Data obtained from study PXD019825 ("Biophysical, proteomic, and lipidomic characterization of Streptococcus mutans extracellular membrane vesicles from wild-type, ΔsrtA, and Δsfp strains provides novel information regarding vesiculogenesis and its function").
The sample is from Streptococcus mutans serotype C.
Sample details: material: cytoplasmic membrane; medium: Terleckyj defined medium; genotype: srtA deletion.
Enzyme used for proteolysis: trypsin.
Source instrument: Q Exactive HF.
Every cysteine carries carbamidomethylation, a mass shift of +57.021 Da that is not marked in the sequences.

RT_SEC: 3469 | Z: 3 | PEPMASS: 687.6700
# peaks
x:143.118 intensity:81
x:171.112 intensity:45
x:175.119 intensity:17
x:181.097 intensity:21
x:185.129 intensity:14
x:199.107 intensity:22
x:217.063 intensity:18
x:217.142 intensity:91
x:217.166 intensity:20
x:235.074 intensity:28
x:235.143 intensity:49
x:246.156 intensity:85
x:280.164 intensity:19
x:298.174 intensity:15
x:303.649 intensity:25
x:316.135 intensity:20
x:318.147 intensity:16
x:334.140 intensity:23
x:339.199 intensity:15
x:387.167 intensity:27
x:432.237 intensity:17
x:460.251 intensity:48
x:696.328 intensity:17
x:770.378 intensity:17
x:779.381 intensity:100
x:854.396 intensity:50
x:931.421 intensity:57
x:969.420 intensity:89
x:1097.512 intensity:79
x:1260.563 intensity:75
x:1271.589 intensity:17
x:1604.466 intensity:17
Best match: GIM(ox)SVPTVYKDGTEFTSGR, 99%
Molecular formula: C89H141N23O31S
Calculated monoisotopic mass: 2059.9885 Da
Share of listed intensity explained: 62%
Ions assigned: 143.118 a2, 171.112 b2, 175.119 y1, 181.097 internal PT-H2O, 199.107 internal PT, 217.063 internal M(ox)S-H2O, 235.074 internal M(ox)S, 280.164 internal VPT-H2O, 298.174 internal VPT, 318.147 b3, 334.140 internal M(ox)SV, 387.167 b4-H2O, 696.328 y6, 770.378 y14-H2O^2, 779.381 y14^2, 854.396 y8, 969.420 y9, 1097.512 y10, 1260.563 y11